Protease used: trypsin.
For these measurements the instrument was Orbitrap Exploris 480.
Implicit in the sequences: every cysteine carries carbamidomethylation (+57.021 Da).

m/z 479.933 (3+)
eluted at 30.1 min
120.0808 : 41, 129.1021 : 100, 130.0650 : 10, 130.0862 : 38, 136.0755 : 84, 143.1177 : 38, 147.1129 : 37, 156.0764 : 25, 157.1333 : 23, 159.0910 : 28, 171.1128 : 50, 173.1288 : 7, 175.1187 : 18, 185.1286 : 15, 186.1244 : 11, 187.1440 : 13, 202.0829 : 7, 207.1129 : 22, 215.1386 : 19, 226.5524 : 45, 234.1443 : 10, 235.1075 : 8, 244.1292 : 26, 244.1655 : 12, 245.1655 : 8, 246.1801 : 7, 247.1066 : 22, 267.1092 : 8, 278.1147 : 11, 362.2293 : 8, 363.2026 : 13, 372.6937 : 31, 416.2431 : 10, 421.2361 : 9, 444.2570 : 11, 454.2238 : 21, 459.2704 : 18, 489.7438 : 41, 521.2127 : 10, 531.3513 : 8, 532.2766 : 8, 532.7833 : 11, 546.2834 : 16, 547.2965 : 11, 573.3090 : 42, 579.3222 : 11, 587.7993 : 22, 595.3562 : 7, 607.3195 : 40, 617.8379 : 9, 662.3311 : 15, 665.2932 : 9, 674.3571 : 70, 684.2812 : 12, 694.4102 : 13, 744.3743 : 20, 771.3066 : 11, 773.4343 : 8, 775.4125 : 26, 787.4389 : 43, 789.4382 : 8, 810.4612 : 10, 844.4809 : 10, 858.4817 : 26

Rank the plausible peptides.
{"RSTVYHYALTVK": "almost certain"}

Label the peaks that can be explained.
147.11 -> y1 +K | 246.18 -> y2 +V | 531.35 -> y5 +ALT | 694.41 -> y6 +Y | 416.24 -> y7^2 +H | 547.30 -> y9^2 +VY | 444.26 -> b4 | 607.32 -> b5 +Y | 744.37 -> b6 +H | 372.69 -> b6^2 | 454.22 -> b7^2 +Y | 489.74 -> b8^2 +A | 546.28 -> b9^2 +L | 129.10 -> y1-H2O | 130.09 -> y1-NH3 | 587.80 -> b10-H2O^2 | 579.32 -> a5 | 136.08 -> immonium Y